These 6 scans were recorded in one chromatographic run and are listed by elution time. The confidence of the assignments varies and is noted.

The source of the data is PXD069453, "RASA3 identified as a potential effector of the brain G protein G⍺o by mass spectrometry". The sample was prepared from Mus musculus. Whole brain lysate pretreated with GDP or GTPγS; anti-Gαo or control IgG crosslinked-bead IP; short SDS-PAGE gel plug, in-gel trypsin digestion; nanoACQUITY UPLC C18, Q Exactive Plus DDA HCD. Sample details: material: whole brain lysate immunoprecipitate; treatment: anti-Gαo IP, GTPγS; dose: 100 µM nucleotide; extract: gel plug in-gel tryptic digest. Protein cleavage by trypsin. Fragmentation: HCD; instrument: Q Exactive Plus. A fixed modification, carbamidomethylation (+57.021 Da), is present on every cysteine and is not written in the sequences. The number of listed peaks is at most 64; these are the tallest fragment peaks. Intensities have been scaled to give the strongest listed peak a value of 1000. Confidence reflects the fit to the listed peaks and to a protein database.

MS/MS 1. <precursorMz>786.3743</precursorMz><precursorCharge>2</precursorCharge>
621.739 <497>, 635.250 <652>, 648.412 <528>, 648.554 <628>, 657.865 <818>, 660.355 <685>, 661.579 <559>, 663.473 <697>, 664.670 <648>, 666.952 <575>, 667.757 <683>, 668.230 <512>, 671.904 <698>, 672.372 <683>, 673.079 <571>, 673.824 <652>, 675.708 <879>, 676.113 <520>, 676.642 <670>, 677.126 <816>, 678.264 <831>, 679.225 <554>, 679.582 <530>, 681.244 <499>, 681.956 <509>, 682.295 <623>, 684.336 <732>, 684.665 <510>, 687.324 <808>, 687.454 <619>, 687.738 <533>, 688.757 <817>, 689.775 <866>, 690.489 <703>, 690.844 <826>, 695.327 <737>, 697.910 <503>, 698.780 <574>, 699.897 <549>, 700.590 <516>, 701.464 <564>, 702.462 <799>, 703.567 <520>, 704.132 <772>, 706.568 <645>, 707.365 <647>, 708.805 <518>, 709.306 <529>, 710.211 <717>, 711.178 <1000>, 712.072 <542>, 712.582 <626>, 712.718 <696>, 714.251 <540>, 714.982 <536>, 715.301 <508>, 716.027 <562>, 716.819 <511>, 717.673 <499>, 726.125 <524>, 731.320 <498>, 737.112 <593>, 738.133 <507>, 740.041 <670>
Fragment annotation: none made
ID: no confident match
Observed mass: 1570.734 Da

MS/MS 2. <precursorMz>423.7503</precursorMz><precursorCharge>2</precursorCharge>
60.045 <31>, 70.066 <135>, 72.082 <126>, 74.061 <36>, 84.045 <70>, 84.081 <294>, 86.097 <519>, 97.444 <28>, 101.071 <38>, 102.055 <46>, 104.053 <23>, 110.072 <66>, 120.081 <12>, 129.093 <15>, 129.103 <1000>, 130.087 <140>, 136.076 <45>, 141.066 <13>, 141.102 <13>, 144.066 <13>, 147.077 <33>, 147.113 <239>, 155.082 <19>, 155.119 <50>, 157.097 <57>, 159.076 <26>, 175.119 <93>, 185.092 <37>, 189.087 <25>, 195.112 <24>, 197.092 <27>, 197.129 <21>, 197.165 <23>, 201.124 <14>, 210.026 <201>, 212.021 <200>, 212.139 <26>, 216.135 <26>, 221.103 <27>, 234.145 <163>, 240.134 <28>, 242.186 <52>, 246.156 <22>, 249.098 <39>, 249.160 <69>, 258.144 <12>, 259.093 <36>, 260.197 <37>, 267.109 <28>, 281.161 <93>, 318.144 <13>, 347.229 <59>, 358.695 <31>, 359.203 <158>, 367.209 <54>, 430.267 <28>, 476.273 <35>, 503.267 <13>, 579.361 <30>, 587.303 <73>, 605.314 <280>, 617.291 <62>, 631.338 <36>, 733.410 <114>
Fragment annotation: Imm-S at 60.045 | Imm-E-H2O at 84.045 | Imm-K-NH3 at 84.081 | Imm-L/I at 86.097 | Imm-E at 102.055 | y1-H2O at 129.103 | y1-NH3 at 130.087 | y1 at 147.113 | y2-H2O at 216.135 | y2 at 234.145 | b2 at 242.186 | y3 at 347.229 | y6-NH3++ at 358.695 | y6++ at 367.209 | y4 at 476.273 | y5-H2O at 587.303 | y5 at 605.314 | y6 at 733.410
ID: LKEEISK (very likely)
Formula: C37H67N9O13
Observed mass: 845.486 Da

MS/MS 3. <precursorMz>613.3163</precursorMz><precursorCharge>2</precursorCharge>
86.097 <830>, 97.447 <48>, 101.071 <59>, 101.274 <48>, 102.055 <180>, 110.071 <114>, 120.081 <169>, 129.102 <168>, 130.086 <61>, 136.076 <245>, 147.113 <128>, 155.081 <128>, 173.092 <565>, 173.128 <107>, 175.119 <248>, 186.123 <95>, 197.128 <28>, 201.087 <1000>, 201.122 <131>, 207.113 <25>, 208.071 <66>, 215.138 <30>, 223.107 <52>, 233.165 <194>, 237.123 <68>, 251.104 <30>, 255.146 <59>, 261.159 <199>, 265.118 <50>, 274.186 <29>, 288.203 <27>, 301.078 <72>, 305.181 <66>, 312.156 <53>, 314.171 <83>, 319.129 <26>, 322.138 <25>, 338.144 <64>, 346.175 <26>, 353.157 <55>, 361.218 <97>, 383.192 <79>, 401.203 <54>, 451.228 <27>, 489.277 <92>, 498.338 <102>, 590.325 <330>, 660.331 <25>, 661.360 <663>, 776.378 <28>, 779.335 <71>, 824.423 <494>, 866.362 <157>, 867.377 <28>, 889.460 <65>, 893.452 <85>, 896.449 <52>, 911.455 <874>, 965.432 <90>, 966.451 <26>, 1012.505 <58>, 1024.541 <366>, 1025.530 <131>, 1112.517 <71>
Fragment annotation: Imm-L/I at 86.097 | Imm-Q at 101.071 | Imm-E at 102.055 | Imm-Y at 136.076 | a2 at 173.092 | internal LS-CO at 173.128 | y1 at 175.119 | b2 at 201.087 | internal LS at 201.122 | internal SY-CO at 223.107 | internal SY at 251.104 | y2 at 274.186 | b3 at 314.171 | internal SYA at 322.138 | y3 at 361.218 | b4-H2O at 383.192 | b4 at 401.203 | y4 at 489.277 | y5 at 590.325 | y6 at 661.360 | y7 at 824.423 | y8-H2O at 893.452 | y8 at 911.455 | y9 at 1024.541
ID: AELSYATQSVR at M+1 (very likely)
Formula: C52H85N15O19
Observed mass: 1224.618 Da (M+1 peak)

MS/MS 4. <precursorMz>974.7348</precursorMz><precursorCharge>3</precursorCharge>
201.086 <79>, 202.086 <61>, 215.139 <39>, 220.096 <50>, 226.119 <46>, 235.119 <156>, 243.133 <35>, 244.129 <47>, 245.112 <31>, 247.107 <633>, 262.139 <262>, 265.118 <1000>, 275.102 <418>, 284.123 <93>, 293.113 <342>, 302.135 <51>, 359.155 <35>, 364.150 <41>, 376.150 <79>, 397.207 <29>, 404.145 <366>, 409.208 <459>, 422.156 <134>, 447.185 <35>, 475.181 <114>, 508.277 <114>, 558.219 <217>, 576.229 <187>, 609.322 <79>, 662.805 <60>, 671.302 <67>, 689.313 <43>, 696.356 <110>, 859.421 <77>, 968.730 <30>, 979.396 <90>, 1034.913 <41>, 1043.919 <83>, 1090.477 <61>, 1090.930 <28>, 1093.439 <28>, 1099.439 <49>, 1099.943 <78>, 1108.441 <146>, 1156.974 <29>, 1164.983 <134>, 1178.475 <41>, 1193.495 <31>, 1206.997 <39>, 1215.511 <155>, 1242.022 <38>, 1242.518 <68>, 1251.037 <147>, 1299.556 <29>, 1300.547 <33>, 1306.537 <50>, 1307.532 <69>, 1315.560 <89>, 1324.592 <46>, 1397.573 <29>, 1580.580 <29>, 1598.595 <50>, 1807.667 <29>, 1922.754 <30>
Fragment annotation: none made
ID: unidentified
Observed mass: 2921.183 Da

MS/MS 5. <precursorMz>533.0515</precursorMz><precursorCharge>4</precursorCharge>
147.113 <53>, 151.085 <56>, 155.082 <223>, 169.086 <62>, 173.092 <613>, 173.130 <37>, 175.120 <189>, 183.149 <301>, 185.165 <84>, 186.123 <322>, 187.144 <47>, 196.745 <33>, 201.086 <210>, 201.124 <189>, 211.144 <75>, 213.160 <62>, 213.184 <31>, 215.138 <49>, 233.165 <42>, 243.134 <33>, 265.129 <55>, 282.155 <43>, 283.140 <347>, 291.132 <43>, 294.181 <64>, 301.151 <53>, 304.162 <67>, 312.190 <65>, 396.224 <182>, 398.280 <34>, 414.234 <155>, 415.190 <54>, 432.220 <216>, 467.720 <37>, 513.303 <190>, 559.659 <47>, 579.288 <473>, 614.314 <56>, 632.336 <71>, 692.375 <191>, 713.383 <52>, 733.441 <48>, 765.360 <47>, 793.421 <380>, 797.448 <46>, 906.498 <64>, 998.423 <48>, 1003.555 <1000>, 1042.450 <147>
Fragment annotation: none made
ID: unknown
Observed mass: 2128.177 Da

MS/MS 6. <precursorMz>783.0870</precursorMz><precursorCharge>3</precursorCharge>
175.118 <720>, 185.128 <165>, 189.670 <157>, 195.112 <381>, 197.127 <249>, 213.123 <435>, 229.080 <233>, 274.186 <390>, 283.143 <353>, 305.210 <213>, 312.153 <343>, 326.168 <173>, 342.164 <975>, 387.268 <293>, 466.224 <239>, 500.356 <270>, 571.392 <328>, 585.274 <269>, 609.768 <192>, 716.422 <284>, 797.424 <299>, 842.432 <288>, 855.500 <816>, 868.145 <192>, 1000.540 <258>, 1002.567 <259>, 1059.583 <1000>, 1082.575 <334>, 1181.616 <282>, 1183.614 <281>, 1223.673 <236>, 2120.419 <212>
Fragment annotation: none made
ID: no confident match
Observed mass: 2346.239 Da